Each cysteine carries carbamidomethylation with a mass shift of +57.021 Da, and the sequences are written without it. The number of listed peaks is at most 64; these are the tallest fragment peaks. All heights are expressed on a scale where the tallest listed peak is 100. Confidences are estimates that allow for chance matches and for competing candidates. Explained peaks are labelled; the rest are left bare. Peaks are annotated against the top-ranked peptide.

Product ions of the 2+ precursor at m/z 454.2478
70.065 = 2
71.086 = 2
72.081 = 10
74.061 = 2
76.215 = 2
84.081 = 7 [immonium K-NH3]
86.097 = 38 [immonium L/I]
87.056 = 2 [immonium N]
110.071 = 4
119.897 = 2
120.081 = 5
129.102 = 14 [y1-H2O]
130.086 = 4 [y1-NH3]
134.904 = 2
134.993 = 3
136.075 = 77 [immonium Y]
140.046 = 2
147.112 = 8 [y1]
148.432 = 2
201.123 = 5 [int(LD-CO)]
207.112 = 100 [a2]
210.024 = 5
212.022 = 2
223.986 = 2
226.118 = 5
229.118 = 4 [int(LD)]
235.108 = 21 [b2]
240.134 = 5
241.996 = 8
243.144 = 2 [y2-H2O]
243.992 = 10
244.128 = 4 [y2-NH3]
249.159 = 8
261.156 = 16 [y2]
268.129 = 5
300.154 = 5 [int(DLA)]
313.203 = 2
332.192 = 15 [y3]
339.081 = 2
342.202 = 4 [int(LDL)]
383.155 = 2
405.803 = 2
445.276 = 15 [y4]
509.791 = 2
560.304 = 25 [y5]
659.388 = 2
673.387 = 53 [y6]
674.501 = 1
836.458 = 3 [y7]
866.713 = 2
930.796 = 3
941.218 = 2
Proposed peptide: AYLDLANK
Posterior probability: 99%
Calculated mass: 906.4811 Da
Precursor error: -0.0 ppm
Share of listed intensity explained: 80%
Backbone bonds with an ion: 7 of 7
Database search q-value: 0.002
Measured neutral mass: 906.481 Da
Peptide ends: one end was not made by the enzyme

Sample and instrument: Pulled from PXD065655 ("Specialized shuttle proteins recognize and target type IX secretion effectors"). The sample analysed here came from Flavobacterium johnsoniae. Experimental condition: strain: CJ1827 (streptomycin-resistant derivative of ATCC 17061); material: cell lysate; medium: Casitone Yeast Extract (CYE); extract: anti-GFP co-immunoprecipitation after DSSO cross-linking. Protein digestion was performed with trypsin. The instrument in this experiment was Q Exactive Plus. Fragment m/z values are singly charged equivalents where a charge could be assigned, and as recorded otherwise.